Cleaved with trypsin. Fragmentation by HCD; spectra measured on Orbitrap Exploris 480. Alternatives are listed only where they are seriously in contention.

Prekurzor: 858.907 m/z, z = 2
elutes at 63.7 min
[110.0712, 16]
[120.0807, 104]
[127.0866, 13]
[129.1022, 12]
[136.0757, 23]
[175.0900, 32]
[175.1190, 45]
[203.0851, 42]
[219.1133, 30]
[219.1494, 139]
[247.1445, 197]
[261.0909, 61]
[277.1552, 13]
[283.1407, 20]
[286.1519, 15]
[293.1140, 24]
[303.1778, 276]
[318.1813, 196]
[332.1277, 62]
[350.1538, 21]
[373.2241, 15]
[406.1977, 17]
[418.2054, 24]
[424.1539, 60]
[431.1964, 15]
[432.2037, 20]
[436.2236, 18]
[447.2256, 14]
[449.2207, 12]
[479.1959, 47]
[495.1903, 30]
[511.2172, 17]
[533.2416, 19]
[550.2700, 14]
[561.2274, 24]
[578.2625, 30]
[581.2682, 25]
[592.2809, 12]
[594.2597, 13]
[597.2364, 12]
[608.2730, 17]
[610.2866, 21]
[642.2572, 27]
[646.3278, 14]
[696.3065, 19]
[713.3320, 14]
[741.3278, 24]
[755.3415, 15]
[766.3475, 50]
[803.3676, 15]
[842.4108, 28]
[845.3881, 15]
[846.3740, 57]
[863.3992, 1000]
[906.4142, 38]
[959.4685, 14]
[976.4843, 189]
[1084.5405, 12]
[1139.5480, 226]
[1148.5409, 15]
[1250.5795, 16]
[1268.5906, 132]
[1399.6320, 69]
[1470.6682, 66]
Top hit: VFAMEYLPGQYDQR
How sure: 99%
Alternatives: -
Modified residues: none
Calculated mass: 1715.7977 Da
Order taken from the database: V1-F2, G9-Q10
Explained peaks: 175.1190 y1; 303.1778 y2; 418.2054 y3; 581.2682 y4; 766.3475 y6; 863.3992 y7; 432.2037 y7 2+; 976.4843 y8; 1139.5480 y9; 1268.5906 y10; 1399.6320 y11; 1470.6682 y12; 247.1445 b2; 318.1813 b3; 449.2207 b4; 578.2625 b5; 741.3278 b6; 286.1519 y2-NH3; 845.3881 y7-H2O; 846.3740 y7-NH3; 1250.5795 y10-H2O; 219.1494 a2; 550.2700 a5; 713.3320 a6; 175.0900 int(AM-CO); 203.0851 int(AM); 219.1133 int(FA); 261.0909 int(ME); 277.1552 int(YL); 283.1407 int(PGQ); 293.1140 int(EY); 332.1277 int(AME); 350.1538 int(FAM); 406.1977 int(EYL); 424.1539 int(MEY); 479.1959 int(FAME); 495.1903 int(AMEY); 561.2274 int(PGQYD); 120.0807 F immonium; 136.0757 Y immonium